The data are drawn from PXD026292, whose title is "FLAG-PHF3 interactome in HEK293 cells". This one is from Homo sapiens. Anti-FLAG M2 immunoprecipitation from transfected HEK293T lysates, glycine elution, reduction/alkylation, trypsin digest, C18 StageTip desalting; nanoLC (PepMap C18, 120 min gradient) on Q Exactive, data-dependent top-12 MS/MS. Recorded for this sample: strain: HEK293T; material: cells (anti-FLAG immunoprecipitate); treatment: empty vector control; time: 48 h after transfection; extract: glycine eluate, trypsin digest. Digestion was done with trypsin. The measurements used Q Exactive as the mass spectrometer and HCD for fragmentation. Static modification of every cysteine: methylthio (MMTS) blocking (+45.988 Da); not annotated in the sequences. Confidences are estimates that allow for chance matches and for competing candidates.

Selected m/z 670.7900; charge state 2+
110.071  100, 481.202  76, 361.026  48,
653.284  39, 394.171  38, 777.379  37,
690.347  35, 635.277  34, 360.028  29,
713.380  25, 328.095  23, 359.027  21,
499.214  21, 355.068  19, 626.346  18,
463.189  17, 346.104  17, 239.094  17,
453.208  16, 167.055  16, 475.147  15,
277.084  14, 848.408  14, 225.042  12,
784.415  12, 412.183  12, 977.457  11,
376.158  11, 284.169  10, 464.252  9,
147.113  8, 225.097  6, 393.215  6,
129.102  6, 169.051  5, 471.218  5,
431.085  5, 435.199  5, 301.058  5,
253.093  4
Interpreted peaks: {"y1": 147.113, "y3": 393.215, "y4": 464.252, "y6": 690.347, "y7": 777.379, "y8": 848.408, "y9": 977.457, "y1-18": 129.102, "y6-64": 626.346, "y7-64": 713.380, "y8-64": 784.415, "b3-18": 346.104, "b4-18": 475.147}
Rank 1: ESM(+15.99)EASPEAM(+15.99)VK
Match probability: 0.99
Other candidates: none
Chemical formula: C53H89N13O23S2; Theoretical neutral mass: 1339.5636 Da; Mass error: +1.4 ppm; Intensity explained: 26%; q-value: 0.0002; Protein match: MAP7 domain-containing protein 3 (MAP7D3, Q8IWC1); Position in protein: 436-447; Residues whose order the peaks leave open: E1-M3, P7-E8, M10-V11